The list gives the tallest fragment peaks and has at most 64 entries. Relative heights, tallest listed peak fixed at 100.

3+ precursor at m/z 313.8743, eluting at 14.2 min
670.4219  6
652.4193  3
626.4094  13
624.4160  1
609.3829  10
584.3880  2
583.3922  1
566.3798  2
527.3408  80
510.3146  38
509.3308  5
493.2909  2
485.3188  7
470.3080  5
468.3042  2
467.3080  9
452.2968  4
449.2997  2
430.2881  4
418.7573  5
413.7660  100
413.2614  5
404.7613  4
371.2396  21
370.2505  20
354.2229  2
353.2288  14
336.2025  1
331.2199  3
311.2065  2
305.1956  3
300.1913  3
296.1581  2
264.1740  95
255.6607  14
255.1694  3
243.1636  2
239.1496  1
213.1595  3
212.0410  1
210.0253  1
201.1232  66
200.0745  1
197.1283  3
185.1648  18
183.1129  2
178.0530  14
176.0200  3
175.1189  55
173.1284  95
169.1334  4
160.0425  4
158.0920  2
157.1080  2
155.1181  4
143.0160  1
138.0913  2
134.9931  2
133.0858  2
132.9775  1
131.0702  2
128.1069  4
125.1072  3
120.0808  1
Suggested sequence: LSIVPVRR
Confidence in the match: 99%
Modified residues: none | Calculated mass: 938.6025 Da | Error: -1.6 ppm | Intensity explained: 84% | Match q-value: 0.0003 | Precursor neutral mass: 938.601 Da
Ions assigned:
670.4219  6 (?)
652.4193  3 (?)
626.4094  13 (y5)
624.4160  1 (?)
609.3829  10 (y5-NH3)
584.3880  2 (?)
583.3922  1 (?)
566.3798  2 (?)
527.3408  80 (y4)
510.3146  38 (y4-NH3)
509.3308  5 (y4-H2O)
493.2909  2 (?)
485.3188  7 (?)
470.3080  5 (precursor²⁺)
468.3042  2 (?)
467.3080  9 (?)
452.2968  4 (internal VPVR)
449.2997  2 (?)
430.2881  4 (y3)
418.7573  5 (?)
413.7660  100 (y7²⁺)
413.2614  5 (y3-NH3)
404.7613  4 (y7-H2O²⁺)
371.2396  21 (?)
370.2505  20 (y6²⁺)
354.2229  2 (?)
353.2288  14 (internal PVR)
336.2025  1 (?)
331.2199  3 (y2)
311.2065  2 (?)
305.1956  3 (y5-NH3²⁺)
300.1913  3 (internal SIV)
296.1581  2 (?)
264.1740  95 (y4²⁺)
255.6607  14 (y4-NH3²⁺)
255.1694  3 (?)
243.1636  2 (?)
239.1496  1 (?)
213.1595  3 (internal IV)
212.0410  1 (?)
210.0253  1 (?)
201.1232  66 (b2)
200.0745  1 (?)
197.1283  3 (internal VP)
185.1648  18 (internal IV-CO)
183.1129  2 (b2-H2O)
178.0530  14 (?)
176.0200  3 (?)
175.1189  55 (y1)
173.1284  95 (a2)
169.1334  4 (internal VP-CO)
160.0425  4 (?)
158.0920  2 (y1-NH3)
157.1080  2 (y1-H2O)
155.1181  4 (?)
143.0160  1 (?)
138.0913  2 (?)
134.9931  2 (?)
133.0858  2 (?)
132.9775  1 (?)
131.0702  2 (?)
128.1069  4 (?)
125.1072  3 (?)
120.0808  1 (?)

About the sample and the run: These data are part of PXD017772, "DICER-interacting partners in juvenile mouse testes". In terms of species, the sample is from Mus musculus. The sample: material: testis lysate; time: 17-18 days postpartum; treatment: anti-DICER immunoprecipitation; extract: immunoprecipitate, on-bead trypsin digest. Digestion of the proteins employed trypsin. Instrument: Q Exactive HF-X, HCD.